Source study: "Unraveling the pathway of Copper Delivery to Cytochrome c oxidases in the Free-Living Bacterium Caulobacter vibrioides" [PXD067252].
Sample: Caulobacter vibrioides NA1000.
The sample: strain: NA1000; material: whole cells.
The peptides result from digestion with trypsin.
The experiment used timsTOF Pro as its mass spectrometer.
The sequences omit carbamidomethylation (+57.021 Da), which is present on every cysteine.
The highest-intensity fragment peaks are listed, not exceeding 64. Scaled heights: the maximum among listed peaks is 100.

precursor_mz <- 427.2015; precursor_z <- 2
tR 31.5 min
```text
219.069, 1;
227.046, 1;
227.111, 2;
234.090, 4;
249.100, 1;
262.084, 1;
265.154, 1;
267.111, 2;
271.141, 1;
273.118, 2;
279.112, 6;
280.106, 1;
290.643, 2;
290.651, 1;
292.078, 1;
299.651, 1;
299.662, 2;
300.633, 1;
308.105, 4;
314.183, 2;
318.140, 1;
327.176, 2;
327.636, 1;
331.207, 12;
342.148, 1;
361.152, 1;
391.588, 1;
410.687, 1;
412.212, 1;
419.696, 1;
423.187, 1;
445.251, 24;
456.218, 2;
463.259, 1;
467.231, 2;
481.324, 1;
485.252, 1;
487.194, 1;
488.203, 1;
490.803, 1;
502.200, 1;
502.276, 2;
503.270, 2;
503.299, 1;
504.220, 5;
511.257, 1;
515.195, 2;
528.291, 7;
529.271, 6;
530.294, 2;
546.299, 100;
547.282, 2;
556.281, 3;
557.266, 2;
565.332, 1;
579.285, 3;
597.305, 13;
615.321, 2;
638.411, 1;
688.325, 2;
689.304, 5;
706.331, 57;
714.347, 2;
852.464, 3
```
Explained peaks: 234.090 (internal CT-CO), 262.084 (internal CT), 271.141 (internal NGV), 273.118 (internal TNG), 280.106 (a2), 308.105 (b2), 314.183 (y3-NH3), 331.207 (y3), 445.251 (y4), 528.291 (y5-H2O), 529.271 (y5-NH3), 546.299 (y5), 688.325 (y6-H2O), 689.304 (y6-NH3), 706.331 (y6)
Ranked matches: {"FCTNGVR": 0.98}
Elemental formula: C35H56N12O11S | Precursor mass error: -3.2 ppm | Intensity explained: 70% | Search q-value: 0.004 | Organism: Caulobacter vibrioides | Neutral mass: 852.388 Da | Order taken from the database: G5-R7